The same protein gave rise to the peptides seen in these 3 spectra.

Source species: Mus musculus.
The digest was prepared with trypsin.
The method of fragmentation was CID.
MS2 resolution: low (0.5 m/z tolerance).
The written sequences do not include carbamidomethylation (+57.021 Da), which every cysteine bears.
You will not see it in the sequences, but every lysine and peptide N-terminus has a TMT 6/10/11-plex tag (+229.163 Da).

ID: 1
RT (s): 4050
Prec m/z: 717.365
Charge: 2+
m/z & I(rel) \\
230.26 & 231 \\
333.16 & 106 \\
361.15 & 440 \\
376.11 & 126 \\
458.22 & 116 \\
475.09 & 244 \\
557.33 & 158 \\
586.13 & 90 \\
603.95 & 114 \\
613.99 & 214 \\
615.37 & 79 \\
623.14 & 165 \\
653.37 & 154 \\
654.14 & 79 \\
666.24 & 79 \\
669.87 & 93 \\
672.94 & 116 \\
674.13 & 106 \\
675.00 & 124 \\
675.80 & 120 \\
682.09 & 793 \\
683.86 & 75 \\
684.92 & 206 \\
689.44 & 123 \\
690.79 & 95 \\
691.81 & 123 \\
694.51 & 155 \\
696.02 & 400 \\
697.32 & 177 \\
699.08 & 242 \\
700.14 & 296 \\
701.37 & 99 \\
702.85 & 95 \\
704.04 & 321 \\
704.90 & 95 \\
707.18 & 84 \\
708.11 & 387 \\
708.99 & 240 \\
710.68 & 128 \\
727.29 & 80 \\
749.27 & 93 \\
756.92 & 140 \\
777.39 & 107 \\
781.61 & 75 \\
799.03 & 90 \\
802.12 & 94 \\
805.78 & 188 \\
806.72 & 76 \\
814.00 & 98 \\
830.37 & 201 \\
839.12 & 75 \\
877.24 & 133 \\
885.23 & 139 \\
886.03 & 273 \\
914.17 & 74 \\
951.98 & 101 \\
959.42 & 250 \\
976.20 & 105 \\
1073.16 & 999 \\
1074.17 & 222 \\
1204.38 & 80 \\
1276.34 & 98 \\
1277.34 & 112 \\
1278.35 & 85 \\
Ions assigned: 475.09 (y3), 458.22 (b2), 830.37 (b5), 959.42 (b6), 333.16 (a1), 361.15 (y2 or b1), 586.13 (b3 or y4-18), 708.11 (parent-18^2)
Candidate peptides:
- MPQMIENWR	95%

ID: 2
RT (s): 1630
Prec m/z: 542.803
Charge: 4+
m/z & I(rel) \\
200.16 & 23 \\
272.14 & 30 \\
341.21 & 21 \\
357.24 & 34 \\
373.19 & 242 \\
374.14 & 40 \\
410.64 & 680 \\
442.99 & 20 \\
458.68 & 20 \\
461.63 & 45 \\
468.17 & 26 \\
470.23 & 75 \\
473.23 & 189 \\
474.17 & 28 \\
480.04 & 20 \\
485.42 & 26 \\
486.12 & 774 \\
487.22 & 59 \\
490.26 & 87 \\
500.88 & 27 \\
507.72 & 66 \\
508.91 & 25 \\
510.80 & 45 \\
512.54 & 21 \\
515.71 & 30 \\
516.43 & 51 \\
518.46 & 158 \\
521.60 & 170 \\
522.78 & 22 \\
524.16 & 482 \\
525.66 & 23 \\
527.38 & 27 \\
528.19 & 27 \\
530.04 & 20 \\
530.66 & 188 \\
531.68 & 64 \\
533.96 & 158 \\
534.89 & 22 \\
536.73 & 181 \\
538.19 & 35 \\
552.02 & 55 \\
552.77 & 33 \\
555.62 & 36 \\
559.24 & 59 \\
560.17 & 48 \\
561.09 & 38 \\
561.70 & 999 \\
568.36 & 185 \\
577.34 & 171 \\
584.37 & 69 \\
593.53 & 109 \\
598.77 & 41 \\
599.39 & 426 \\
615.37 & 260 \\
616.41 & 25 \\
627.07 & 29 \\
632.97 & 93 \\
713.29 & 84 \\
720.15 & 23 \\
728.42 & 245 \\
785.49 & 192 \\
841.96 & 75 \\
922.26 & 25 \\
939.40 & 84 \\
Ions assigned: 272.14 (y2), 373.19 (y3), 486.12 (y4), 599.39 (y5), 713.29 (y6), 939.40 (y8), 470.23 (y8^2), 615.37 (b9^2), 410.64 (b9^3), 728.42 (b11^2), 785.49 (b12^2), 841.96 (b13^2), 561.70 (b13^3), 632.97 (b15^3), 468.17 (y4-18), 524.16 (b12^3 or b2-18), 374.14 (y3+i), 487.22 (y4+i)
Candidate peptides:
- RRPGPHSPDPENLLTPR	99%

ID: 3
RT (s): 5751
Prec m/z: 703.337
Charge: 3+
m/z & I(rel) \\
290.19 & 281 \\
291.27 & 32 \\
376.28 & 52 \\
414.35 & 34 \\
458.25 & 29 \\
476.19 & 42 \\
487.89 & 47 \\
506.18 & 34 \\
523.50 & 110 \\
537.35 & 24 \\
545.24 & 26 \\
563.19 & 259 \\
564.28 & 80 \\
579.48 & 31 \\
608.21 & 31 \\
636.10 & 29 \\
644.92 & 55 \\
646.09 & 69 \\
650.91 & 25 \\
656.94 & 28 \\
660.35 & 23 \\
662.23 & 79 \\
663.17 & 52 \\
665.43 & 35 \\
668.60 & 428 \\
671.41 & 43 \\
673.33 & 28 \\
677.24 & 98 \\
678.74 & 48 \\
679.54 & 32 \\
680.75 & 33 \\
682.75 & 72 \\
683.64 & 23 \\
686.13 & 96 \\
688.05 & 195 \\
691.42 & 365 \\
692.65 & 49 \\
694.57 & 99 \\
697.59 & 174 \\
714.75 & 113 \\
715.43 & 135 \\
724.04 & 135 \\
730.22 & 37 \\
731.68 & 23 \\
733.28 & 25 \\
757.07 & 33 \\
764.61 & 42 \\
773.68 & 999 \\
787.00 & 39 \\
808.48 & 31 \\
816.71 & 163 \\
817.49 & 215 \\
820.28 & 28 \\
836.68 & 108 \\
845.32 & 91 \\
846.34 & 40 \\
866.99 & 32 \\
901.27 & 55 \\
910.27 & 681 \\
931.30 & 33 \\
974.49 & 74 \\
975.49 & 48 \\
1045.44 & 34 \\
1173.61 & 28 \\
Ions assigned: 290.19 (y3), 476.19 (y5), 563.19 (y6), 662.23 (y7), 733.28 (y8), 820.28 (y9), 414.35 (b2), 974.49 (b8), 1173.61 (b10), 644.92 (b11^2), 724.04 (b13^2), 773.68 (b14^2), 816.71 (b15^2), 910.27 (b17^2), 458.25 (y5-18), 545.24 (y6-18), 714.75 (b13-18^2), 845.32 (b16^2 or b7), 697.59 (parent-18^3), 564.28 (y6+i), 975.49 (b8+i)
Candidate peptides:
- IAAMASAEAQDSAVSGEPSS	99%

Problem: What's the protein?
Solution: Large ribosomal subunit protein mL64 (Gadd45gip1, Q9CR59).

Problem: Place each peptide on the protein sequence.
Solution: RRPGPHSPDPENLLTPR (33-49), MPQMIENWR (128-136), IAAMASAEAQDSAVSGEPSS (203-222).

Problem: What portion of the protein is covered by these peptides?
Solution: Coverage: 46 of 222 residues, 21%.